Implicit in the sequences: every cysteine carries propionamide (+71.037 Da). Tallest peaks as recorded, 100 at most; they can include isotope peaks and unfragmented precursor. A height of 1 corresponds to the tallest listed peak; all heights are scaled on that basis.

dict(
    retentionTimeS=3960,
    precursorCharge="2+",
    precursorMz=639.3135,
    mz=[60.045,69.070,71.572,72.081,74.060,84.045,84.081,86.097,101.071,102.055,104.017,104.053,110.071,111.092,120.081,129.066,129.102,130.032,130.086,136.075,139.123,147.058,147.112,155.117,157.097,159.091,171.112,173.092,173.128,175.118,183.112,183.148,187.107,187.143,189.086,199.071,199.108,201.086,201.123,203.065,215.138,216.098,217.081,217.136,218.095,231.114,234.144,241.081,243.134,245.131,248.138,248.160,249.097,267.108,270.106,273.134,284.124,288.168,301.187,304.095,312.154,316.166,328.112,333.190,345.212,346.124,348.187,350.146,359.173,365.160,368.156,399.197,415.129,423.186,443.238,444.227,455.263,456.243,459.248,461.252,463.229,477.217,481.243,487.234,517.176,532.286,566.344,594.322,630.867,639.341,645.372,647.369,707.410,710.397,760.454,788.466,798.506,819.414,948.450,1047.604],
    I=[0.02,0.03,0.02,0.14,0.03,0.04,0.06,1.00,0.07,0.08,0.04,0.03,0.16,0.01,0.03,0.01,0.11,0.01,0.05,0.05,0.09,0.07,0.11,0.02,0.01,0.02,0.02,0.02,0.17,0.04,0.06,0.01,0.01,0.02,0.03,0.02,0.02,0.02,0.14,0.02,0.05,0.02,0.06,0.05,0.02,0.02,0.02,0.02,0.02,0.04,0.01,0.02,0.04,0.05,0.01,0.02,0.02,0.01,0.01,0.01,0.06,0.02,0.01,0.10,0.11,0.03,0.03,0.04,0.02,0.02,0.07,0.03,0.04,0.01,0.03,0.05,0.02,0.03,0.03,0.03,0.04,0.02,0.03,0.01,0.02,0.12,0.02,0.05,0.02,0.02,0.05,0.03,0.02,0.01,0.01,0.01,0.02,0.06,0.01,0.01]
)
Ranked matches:
- ISEECIAQWK | 0.99
Mods: only the fixed ones
Error: +0.2 ppm
Ion assignments: 60.045 is Imm-S | 84.045 is Imm-E-H2O | 84.081 is Imm-K-NH3 | 86.097 is Imm-L/I | 101.071 is Imm-Q | 102.055 is Imm-E | 129.102 is y1-H2O | 130.086 is y1-NH3 | 147.112 is y1 | 159.091 is Imm-W | 173.128 is a2 | 183.112 is b2-H2O | 189.086 is internal SE-CO | 199.071 is internal SE-H2O | 201.123 is b2 | 217.081 is internal SE | 304.095 is internal EC | 312.154 is b3-H2O | 316.166 is y2-NH3 | 328.112 is internal SEE-H2O | 333.190 is y2 | 346.124 is internal SEE | 359.173 is internal CIA | 443.238 is y3-H2O | 444.227 is y3-NH3 | 461.252 is y3 | 487.234 is internal CIAQ | 532.286 is y4 | 645.372 is y5 | 819.414 is y6 | 948.450 is y7

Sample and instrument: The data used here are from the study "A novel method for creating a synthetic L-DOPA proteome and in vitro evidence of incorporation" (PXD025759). The sample analysed here came from Homo sapiens. Sample conditions: strain: SH-SY5Y; material: cell lysate tryptic digest (pooled, untreated cells); treatment: none (unconverted control digest); dose: none. Protein cleavage by trypsin. Tandem mass spectra were obtained on Q Exactive.